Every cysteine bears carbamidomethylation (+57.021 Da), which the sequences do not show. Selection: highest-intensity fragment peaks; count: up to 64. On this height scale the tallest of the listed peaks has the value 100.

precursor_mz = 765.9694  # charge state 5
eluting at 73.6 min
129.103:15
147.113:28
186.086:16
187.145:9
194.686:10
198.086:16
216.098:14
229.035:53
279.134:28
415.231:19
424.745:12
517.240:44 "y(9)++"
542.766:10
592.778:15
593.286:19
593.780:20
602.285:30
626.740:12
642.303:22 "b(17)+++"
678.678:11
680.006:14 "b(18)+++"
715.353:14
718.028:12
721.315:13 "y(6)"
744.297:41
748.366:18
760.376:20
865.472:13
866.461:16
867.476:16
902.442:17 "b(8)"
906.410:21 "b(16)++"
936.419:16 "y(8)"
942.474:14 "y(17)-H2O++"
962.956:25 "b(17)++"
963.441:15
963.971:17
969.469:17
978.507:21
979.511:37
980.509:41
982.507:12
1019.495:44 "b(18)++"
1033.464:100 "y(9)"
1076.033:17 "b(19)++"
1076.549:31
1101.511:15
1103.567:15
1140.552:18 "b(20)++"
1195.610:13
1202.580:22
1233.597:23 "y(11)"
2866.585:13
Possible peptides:
* MPIHSHAQPPDAREEDIILEGQQSLPSQASDWSR	90%
PTMs: none; Calculated mass: 3824.8176 Da; Precursor error: -1.8 ppm; Matched intensity: 34%; From protein: Protein FAM171B (FAM171B, Q6P995); Neutral mass: 3824.811 Da; Order not fixed by the main ion series: M1-Q8, P9-D16, G21-Q23, S24-L25, S27-Q28, A29-R34

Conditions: Sample species: Homo sapiens. The sample: material: frontal cortex; clinical group: Alzheimer's disease. The proteins were cleaved with trypsin. Acquired on Orbitrap Eclipse with HCD.